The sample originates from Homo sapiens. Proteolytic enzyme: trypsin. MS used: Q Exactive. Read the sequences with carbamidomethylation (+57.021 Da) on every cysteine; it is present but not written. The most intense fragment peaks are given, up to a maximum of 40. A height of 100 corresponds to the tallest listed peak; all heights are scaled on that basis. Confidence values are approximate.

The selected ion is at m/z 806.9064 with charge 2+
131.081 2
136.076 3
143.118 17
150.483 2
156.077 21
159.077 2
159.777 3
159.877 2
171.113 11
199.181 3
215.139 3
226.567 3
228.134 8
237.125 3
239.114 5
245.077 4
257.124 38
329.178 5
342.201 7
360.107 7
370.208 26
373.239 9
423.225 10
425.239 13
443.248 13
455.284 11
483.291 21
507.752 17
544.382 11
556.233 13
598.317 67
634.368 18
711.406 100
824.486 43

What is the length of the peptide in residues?
15 residues in total.

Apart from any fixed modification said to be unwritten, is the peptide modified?
No, none to report.

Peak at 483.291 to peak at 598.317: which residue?
A gap of 115.026 fits aspartate (D), residue mass 115.027.

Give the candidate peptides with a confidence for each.
GLGTDEDTIIDIITH
Confidence in the match: 0.99

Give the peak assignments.
156.077 → y1
257.124 → y2
370.208 → y3
483.291 → y4
598.317 → y5
711.406 → y6
824.486 → y7
171.113 → b2
228.134 → b3
329.178 → b4
239.114 → y2-H2O
143.118 → a2
131.081 → internal GT-CO
159.077 → internal GT
215.139 → internal TI
245.077 → internal DE
342.201 → internal IID
443.248 → internal DTII
455.284 → internal IIDI